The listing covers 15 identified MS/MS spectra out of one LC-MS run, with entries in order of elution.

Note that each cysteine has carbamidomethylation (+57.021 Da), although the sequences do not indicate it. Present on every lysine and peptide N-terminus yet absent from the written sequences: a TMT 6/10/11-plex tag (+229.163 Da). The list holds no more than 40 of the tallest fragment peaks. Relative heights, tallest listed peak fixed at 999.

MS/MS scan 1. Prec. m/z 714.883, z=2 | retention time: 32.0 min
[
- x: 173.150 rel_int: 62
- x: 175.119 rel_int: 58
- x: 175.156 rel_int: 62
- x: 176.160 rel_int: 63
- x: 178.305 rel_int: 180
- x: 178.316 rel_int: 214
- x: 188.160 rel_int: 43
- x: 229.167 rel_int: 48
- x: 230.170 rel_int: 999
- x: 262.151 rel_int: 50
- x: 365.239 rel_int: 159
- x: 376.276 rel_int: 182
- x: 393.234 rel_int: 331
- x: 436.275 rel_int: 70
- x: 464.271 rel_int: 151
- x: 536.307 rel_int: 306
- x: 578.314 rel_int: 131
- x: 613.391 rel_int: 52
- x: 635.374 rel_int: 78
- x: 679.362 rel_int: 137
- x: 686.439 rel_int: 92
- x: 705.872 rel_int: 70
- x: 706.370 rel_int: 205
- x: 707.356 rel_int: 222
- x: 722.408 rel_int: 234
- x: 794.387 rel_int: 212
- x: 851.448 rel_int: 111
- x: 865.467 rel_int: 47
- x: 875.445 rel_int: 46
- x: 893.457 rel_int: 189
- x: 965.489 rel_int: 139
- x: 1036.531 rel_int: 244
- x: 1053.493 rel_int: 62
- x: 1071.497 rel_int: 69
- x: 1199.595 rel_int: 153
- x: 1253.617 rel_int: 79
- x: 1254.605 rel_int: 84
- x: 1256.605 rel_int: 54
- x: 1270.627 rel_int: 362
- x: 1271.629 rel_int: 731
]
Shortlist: {"YANESVCK": 0.99}
Marked peaks: 230.17: intact tag, 365.24: a1, 376.28: y1, 393.23: b1, 436.28: a2, 464.27: b2, 536.31: y2, 578.31: b3, 635.37: y3, 679.36: a4, 705.87: p-18^2, 706.37: p-17^2, 707.36: b4, 722.41: y4, 794.39: b5, 851.45: y5, 865.47: a6, 875.45: b6-18, 893.46: b6, 965.49: y6, 1036.53: y7, 1053.49: b7

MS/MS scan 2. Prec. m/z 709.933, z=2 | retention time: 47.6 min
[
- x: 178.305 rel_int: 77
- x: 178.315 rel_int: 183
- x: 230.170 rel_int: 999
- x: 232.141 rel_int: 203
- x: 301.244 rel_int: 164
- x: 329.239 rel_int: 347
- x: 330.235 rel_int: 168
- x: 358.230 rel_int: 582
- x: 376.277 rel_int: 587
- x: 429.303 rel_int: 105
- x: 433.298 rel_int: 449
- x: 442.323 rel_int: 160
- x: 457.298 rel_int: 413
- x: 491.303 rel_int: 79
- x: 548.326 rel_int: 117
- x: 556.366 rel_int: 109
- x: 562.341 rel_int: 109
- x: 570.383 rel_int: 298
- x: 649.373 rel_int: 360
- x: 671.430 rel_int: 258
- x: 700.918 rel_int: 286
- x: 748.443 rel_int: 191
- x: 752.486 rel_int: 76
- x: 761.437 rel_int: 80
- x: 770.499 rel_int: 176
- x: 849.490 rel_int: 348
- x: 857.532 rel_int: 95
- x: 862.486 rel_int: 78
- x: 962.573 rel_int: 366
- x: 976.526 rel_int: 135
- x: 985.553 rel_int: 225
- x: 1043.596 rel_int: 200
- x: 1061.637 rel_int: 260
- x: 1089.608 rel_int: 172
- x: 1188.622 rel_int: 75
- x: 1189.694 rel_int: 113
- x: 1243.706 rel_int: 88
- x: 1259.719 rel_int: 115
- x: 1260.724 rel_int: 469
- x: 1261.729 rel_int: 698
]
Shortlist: {"QVLTVSADK": 0.99}
Marked peaks: 230.17: intact tag, 330.24: a1, 358.23: b1, 376.28: y1, 429.30: a2, 457.30: b2, 491.30: y2, 562.34: y3, 570.38: b3, 649.37: y4, 671.43: b4, 748.44: y5, 752.49: b5-18, 770.50: b5, 849.49: y6, 857.53: b6, 962.57: y7, 1043.60: b8, 1061.64: y8
Probable second peptide in the scan: VLNTNVDGK (2+, m/z 709.43): 433.30: y2, 442.32: b2, 548.33: y3, 556.37: b3, 761.44: y5, 862.49: y6, 976.53: y7, 985.55: b7, 1089.61: y8

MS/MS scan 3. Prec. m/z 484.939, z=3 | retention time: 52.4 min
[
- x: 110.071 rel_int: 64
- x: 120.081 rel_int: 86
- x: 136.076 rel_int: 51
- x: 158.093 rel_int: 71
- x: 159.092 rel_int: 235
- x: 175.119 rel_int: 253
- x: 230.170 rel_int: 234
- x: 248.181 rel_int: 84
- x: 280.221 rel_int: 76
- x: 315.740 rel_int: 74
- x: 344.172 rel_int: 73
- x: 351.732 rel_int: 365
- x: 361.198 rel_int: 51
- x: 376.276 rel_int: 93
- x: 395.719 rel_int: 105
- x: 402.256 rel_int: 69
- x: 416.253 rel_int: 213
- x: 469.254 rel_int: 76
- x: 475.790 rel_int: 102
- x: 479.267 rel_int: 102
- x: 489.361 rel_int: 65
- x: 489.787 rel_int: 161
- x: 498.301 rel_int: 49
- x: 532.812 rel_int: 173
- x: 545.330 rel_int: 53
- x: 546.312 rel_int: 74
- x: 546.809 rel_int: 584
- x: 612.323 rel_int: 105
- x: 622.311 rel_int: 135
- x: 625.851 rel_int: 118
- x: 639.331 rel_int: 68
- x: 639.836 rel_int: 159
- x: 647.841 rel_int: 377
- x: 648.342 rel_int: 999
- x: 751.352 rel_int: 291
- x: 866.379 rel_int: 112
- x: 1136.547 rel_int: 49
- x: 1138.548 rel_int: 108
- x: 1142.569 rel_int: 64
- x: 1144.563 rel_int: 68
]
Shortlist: {"KDEFNWR": 0.99}
Marked peaks: 120.08: F immonium, 158.09: y1-17, 159.09: W immonium, 175.12: y1, 230.17: intact tag, 344.17: y2-17, 351.73: b2^2, 361.20: y2, 416.25: b3^2, 479.27: p-17^3, 489.79: b4^2, 546.81: b5^2, 622.31: y4, 751.35: y5, 866.38: y6

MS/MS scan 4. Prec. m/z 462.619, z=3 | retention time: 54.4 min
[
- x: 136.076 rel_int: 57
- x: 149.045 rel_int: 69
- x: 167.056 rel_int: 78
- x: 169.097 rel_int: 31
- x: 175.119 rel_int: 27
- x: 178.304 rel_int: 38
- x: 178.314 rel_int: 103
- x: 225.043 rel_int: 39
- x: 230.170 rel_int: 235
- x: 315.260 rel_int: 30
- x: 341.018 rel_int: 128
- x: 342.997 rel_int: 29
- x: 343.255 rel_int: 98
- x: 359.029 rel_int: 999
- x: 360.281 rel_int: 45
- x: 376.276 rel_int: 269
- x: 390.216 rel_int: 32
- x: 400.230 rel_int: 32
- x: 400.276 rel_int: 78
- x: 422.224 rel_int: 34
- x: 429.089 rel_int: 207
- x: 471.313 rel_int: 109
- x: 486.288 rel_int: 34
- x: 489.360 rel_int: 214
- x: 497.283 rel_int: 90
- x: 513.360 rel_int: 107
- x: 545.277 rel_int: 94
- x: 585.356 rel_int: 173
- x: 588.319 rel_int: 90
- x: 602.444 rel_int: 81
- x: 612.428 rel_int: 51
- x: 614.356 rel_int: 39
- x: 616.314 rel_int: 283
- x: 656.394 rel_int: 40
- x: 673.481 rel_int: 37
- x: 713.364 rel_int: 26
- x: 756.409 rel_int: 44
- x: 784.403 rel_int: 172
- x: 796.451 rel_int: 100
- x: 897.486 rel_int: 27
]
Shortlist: {"EEGAPALLK": 0.99}
Marked peaks: 230.17: intact tag, 376.28: y1, 489.36: y2, 545.28: b3, 588.32: a4, 602.44: y3, 616.31: b4, 673.48: y4, 713.36: b5, 756.41: a6, 784.40: b6, 897.49: b7

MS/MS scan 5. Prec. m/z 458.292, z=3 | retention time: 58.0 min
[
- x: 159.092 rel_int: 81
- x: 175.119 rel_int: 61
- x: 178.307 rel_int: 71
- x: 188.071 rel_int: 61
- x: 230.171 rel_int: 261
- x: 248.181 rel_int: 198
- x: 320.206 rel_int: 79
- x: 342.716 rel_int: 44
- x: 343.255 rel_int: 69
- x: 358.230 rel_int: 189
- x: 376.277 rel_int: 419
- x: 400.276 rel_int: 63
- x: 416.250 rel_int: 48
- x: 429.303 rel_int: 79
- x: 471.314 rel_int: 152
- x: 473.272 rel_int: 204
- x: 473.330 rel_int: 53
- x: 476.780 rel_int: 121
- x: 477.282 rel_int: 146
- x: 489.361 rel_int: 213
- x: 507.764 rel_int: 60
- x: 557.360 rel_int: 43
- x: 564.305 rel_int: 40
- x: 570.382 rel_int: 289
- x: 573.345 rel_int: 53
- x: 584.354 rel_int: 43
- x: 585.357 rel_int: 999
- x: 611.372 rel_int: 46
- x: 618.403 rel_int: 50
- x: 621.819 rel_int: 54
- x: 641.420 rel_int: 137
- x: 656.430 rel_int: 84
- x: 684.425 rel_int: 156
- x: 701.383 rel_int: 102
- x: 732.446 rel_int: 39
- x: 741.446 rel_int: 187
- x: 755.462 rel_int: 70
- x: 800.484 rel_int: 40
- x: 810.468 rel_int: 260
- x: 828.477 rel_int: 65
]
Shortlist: {"GAVLANELK": 0.95}
Marked peaks: 230.17: intact tag, 358.23: b2, 376.28: y1, 429.30: a3, 489.36: y2, 570.38: b4, 618.40: y3, 641.42: b5, 732.45: y4, 755.46: b6

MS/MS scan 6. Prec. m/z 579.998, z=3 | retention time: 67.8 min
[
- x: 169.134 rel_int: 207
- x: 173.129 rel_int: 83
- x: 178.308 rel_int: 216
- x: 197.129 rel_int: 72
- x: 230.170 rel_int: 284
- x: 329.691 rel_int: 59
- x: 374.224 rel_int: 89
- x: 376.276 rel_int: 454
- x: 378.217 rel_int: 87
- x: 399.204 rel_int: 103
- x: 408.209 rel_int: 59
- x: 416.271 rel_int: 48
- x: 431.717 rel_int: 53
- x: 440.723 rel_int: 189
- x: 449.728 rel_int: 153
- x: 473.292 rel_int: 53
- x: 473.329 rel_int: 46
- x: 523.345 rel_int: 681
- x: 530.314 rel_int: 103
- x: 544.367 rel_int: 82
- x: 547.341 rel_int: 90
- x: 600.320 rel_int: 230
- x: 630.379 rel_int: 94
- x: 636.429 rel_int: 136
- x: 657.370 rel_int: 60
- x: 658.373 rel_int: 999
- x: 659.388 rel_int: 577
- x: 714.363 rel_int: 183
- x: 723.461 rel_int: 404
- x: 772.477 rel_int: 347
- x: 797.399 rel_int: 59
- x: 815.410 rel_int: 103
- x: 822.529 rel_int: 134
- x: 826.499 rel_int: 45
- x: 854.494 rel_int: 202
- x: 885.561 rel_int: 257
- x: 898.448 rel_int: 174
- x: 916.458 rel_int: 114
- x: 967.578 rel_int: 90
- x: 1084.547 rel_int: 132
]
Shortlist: {"SGPENTTVSIFK": 0.99}
Marked peaks: 230.17: intact tag, 374.22: b2, 376.28: y1, 523.35: y2, 600.32: b4, 636.43: y3, 714.36: b5, 723.46: y4, 797.40: b6-18, 815.41: b6, 822.53: y5, 898.45: b7-18, 916.46: b7, 1084.55: b9-18

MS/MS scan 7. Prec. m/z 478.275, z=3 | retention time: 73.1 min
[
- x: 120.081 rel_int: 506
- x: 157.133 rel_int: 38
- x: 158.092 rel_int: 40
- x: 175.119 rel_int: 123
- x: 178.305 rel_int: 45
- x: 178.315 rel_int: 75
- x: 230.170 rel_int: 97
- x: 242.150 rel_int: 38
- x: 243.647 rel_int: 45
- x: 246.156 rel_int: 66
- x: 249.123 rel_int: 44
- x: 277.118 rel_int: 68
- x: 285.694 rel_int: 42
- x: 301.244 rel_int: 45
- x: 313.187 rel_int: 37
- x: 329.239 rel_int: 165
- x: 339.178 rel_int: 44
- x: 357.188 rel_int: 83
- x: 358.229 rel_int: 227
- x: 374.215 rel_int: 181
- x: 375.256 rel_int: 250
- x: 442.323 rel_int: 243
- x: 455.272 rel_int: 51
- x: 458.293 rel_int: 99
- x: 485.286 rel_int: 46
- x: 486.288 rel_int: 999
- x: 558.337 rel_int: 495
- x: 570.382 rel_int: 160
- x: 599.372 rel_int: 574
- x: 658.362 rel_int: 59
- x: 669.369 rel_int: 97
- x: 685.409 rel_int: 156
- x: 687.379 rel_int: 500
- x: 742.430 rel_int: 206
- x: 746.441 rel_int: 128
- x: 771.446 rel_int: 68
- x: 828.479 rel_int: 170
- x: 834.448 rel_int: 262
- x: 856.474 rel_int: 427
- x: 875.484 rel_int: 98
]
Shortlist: {"QQLFEAIQAR": 0.99}
Marked peaks: 120.08: F immonium, 158.09: y1-17, 175.12: y1, 230.17: intact tag, 242.15: internal QL, 246.16: y2, 249.12: internal FE-28, 277.12: internal FE, 313.19: internal AIQ, 357.19: y3-17, 358.23: b1, 374.22: y3, 458.29: a2, 486.29: b2, 558.34: y5, 599.37: b3, 669.37: y6-18, 687.38: y6, 746.44: b4, 834.45: y7, 875.48: b5

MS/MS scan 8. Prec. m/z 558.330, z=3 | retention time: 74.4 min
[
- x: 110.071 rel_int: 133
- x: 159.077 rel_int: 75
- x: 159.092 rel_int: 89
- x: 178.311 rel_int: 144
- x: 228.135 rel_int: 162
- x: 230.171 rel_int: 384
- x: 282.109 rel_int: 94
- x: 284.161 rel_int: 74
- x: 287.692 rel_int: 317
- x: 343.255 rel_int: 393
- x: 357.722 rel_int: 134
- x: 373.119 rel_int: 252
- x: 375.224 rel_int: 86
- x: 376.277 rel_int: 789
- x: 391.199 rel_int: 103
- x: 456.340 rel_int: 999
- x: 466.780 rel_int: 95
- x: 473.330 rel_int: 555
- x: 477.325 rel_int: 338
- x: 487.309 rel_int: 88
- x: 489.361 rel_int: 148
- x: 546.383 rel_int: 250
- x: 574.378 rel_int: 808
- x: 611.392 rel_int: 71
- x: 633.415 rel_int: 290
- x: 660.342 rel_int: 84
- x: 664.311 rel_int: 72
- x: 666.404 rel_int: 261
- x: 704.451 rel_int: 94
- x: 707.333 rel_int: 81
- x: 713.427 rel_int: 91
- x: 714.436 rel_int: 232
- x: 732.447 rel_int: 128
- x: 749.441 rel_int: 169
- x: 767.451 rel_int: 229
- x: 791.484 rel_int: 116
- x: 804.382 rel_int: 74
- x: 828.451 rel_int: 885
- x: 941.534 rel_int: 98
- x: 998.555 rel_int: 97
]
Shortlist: {"LIPCDLGTPTK": 0.99}
Marked peaks: 159.08: internal GT, 230.17: intact tag, 287.69: y3^2, 343.26: b1, 357.72: y5-18^2, 373.12: internal PCD, 376.28: y1, 456.34: b2, 477.33: y2, 574.38: y3, 713.43: b4, 714.44: y5-18, 732.45: y5, 828.45: b5, 941.53: b6, 998.56: b7
Probable second peptide in the scan: LPPETLSASGLK (3+, m/z 557.67): 489.36: y2, 546.38: y3, 633.42: y4, 666.40: b4, 704.45: y5, 767.45: b5, 791.48: y6

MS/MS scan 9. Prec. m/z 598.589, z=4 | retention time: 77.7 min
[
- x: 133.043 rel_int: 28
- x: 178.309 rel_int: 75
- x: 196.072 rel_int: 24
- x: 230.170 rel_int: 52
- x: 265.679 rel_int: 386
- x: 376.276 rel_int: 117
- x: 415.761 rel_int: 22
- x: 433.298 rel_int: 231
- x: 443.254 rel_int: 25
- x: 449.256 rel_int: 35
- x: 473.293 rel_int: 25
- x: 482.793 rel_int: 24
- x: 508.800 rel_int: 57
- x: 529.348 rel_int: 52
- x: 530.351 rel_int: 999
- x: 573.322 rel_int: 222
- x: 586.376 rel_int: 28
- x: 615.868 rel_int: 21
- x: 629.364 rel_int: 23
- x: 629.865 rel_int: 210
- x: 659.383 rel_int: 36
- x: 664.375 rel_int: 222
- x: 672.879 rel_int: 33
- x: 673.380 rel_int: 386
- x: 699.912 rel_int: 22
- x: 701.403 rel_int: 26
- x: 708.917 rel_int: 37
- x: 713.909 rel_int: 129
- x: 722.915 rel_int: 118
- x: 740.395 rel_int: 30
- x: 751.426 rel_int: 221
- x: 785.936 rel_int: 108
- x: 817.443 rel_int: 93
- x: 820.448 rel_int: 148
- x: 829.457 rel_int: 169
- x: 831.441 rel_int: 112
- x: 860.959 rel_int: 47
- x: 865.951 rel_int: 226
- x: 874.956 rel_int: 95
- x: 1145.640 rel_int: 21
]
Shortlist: {"EKNWELSVGCSIPGK": 0.99}
Marked peaks: 133.04: C(cam) immonium, 230.17: intact tag, 265.68: y3^2, 376.28: y1, 415.76: b3^2, 433.30: y2, 508.80: b4^2, 530.35: y3, 573.32: b5^2, 629.87: b6^2, 664.38: b7-18^2, 673.38: b7^2, 713.91: b8-18^2, 722.92: b8^2, 751.43: b9^2, 831.44: b10^2, 865.95: b11-18^2, 874.96: b11^2, 1145.64: b5

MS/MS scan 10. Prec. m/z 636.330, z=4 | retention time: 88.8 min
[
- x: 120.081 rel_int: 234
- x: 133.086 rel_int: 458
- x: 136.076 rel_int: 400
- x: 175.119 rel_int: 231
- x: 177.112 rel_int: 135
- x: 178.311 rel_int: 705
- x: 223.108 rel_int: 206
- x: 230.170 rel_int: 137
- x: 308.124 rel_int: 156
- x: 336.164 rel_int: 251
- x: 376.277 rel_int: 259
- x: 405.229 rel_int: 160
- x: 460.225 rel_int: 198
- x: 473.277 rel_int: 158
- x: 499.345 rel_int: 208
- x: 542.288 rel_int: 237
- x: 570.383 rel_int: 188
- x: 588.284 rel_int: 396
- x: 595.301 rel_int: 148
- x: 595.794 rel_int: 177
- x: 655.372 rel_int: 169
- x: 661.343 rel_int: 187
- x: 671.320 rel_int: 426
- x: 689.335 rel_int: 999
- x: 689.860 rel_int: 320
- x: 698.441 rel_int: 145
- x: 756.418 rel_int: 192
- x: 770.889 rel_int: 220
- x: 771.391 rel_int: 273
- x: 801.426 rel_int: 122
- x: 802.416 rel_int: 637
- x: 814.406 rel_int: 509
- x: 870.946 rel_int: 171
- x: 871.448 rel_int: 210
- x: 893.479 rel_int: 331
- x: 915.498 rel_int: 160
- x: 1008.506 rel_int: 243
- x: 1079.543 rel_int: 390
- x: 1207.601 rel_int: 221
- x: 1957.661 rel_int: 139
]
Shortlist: {"DDQTLLSYGLQADHTIHMVR": 0.99}
Marked peaks: 136.08: Y immonium, 175.12: y1, 230.17: intact tag, 308.12: internal SYG, 405.23: y3, 460.23: b2, 542.29: y4, 588.28: b3, 595.30: y10-18^2, 595.79: y10-17^2, 655.37: y5, 671.32: b4-18, 689.34: b4, 756.42: y6, 770.89: y13^2, 771.39: y13^2 isotope, 802.42: b5, 814.41: y14^2, 870.95: y15^2, 871.45: y15^2 isotope, 893.48: y7, 915.50: b6, 1008.51: y8, 1079.54: y9, 1207.60: y10

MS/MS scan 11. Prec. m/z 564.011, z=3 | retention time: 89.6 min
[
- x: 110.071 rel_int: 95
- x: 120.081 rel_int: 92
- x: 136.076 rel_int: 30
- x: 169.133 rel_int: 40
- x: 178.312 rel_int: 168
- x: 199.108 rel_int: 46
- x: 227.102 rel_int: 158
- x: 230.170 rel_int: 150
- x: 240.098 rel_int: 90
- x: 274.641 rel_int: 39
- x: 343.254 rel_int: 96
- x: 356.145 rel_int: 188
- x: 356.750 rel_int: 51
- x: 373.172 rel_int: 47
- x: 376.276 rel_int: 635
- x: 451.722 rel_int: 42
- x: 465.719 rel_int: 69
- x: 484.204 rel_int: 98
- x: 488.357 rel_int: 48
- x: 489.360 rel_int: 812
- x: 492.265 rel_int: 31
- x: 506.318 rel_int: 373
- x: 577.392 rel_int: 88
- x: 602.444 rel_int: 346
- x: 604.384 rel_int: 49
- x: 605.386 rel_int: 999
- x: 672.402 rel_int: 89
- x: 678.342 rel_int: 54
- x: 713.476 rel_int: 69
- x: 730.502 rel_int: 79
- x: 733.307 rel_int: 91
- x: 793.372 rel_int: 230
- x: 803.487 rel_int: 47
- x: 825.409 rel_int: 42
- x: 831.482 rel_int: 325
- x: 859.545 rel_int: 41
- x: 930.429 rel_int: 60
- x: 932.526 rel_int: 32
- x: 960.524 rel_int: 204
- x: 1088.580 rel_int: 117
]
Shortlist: {"IYVPEEQLLK": 0.99}
Marked peaks: 136.08: Y immonium, 199.11: internal PE-28, 227.10: internal PE, 230.17: intact tag, 343.25: b1, 356.15: internal PEE, 376.28: y1, 484.20: internal PEEQ, 489.36: y2, 506.32: b2, 577.39: a3, 602.44: y3, 605.39: b3, 713.48: y4-17, 730.50: y4, 803.49: a5, 831.48: b5, 859.55: y5, 932.53: a6, 960.52: b6, 1088.58: b7

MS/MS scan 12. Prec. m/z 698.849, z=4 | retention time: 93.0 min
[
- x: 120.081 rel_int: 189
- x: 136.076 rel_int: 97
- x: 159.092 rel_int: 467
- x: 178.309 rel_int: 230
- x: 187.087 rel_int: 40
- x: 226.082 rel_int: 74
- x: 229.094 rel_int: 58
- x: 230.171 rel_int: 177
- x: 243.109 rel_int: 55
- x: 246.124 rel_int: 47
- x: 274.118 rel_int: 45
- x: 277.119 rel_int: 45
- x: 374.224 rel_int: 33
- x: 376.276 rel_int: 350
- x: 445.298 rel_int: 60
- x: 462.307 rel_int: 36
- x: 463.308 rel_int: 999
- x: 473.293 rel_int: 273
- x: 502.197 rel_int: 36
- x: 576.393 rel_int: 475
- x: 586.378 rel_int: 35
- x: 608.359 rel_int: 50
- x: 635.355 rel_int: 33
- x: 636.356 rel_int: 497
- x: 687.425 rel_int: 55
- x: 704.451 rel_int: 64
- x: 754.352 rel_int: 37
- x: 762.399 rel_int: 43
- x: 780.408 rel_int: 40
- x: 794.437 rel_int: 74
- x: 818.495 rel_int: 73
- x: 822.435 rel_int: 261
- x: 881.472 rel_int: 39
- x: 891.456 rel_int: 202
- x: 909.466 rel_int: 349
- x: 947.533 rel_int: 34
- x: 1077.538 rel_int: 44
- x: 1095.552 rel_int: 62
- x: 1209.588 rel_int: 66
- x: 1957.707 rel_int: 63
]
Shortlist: {"SGVYWSWNNNSSSFENQLSK": 0.99}
Marked peaks: 120.08: F immonium, 136.08: Y immonium, 159.09: W immonium, 229.09: internal NN, 230.17: intact tag, 243.11: internal NQ, 246.12: internal WS-28, 274.12: internal WS, 277.12: internal FE, 374.22: b2, 376.28: y1, 445.30: a3, 463.31: y2, 473.29: b3, 576.39: y3, 608.36: a4, 636.36: b4, 687.43: y4-17, 704.45: y4, 794.44: a5, 818.50: y5, 822.44: b5, 881.47: a6, 891.46: b6-18, 909.47: b6, 947.53: y6, 1077.54: b7-18, 1095.55: b7, 1209.59: b8

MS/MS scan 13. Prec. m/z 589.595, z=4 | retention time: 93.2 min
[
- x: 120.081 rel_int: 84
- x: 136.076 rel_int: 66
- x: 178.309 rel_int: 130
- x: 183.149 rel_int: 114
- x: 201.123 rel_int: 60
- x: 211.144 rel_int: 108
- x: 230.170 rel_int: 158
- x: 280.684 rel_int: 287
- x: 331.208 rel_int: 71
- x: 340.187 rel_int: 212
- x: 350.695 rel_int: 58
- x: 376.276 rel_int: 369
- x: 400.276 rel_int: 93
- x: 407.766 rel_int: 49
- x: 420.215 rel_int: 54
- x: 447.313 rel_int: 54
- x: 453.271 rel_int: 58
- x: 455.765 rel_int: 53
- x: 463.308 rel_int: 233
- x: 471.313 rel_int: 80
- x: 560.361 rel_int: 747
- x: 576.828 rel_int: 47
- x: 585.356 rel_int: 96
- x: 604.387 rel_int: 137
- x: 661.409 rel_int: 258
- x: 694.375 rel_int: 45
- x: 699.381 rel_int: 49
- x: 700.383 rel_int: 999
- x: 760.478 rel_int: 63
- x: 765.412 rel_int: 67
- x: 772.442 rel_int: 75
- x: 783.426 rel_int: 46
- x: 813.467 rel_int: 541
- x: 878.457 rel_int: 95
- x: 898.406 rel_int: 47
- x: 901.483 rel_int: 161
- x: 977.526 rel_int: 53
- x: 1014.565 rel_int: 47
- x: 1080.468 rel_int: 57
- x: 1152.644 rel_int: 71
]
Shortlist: {"GLANDLPLELTGTAVTPSK": 0.99}
Marked peaks: 183.15: internal LP-28, 201.12: internal VT, 211.14: internal LP, 230.17: intact tag, 280.68: y3^2, 331.21: y4^2, 340.19: internal PLE, 376.28: y1, 400.28: b2, 453.27: internal LPLE, 463.31: y2, 471.31: b3, 560.36: y3, 585.36: b4, 661.41: y4, 700.38: b5, 760.48: y5, 813.47: b6, 1152.64: b9

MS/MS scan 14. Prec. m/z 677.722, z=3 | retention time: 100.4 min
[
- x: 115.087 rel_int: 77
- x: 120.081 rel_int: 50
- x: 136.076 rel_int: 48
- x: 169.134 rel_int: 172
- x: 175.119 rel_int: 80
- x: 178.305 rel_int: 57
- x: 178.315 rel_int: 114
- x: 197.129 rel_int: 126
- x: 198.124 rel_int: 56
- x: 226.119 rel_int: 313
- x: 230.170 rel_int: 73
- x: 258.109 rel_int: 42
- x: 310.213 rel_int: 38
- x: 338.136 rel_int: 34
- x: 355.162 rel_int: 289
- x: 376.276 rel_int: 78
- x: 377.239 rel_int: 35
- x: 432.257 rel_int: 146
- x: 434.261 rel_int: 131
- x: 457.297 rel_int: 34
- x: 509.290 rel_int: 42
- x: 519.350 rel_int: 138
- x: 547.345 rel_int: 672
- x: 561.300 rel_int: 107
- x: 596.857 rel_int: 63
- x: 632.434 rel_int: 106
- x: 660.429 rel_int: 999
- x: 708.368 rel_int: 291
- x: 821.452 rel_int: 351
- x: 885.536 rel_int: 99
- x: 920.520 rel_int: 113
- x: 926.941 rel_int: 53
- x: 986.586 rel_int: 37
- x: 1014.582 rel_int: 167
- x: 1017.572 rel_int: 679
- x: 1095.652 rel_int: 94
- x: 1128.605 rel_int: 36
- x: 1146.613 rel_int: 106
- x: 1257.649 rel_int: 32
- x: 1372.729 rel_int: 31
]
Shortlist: {"FGIIPQEPVLFEGTVR": 0.99}
Marked peaks: 120.08: F immonium, 169.13: internal PV-28, 175.12: y1, 197.13: internal PV, 198.12: internal PQ-28, 226.12: internal PQ, 230.17: intact tag, 258.11: internal QE, 310.21: internal PVL, 355.16: internal PQE, 377.24: b1, 432.26: y4, 434.26: b2, 509.29: y9^2, 519.35: a3, 547.35: b3, 561.30: y5, 632.43: a4, 660.43: b4, 708.37: y6, 821.45: y7, 885.54: b6, 920.52: y8, 986.59: a7, 1014.58: b7, 1017.57: y9, 1128.61: y10-18, 1146.61: y10, 1257.65: y11-17

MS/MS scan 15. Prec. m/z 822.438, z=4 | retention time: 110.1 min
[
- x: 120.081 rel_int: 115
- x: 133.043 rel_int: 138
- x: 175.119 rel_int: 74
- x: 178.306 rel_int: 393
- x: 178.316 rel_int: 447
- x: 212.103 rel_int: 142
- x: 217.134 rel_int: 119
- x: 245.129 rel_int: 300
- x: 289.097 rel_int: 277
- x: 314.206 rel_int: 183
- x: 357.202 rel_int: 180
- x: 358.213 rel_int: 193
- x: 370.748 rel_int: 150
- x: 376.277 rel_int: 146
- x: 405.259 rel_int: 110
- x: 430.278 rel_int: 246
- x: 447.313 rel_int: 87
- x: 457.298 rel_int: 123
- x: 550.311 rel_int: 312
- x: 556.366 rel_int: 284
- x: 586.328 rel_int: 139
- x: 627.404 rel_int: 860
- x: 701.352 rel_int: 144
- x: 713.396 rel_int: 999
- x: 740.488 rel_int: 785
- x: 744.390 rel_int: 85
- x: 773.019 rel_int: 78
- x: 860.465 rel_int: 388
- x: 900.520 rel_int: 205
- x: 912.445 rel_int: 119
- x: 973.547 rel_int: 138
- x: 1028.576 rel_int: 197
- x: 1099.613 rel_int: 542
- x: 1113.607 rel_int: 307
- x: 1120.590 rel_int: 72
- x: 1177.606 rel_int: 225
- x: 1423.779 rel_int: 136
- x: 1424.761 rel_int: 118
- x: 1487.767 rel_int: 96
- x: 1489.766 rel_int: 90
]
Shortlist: {"QVVALCQAPFLLDDPNVGM(+15.99)LFPADAIAR": 0.99}
Marked peaks: 120.08: F immonium, 133.04: C(cam) immonium, 175.12: y1, 212.10: internal PN, 217.13: internal PF-28, 245.13: internal PF, 289.10: internal CQ, 357.20: y7^2, 358.21: internal PFL, 430.28: y4, 457.30: b2, 556.37: b3, 586.33: internal PFLLD, 627.40: b4, 701.35: internal PFLLDD, 713.40: y7, 740.49: b5, 744.39: y14^2, 860.47: y8, 900.52: b6, 973.55: y9, 1028.58: b7, 1099.61: b8, 1113.61: y11-64, 1120.59: y10, 1177.61: y11, 1423.78: y14-64, 1487.77: y14

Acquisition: The sample comes from Arabidopsis thaliana. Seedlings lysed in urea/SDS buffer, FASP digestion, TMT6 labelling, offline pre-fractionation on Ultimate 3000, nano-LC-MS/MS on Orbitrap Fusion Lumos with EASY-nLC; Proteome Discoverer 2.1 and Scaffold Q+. Conditions of this sample: strain: Col-4; material: seedlings; genotype: wild type; medium: half-strength Murashige and Skoog, 1% sucrose, agar; fraction: 5. Proteins were digested with trypsin. The instrument was Orbitrap Fusion Lumos, and the fragmentation method was HCD.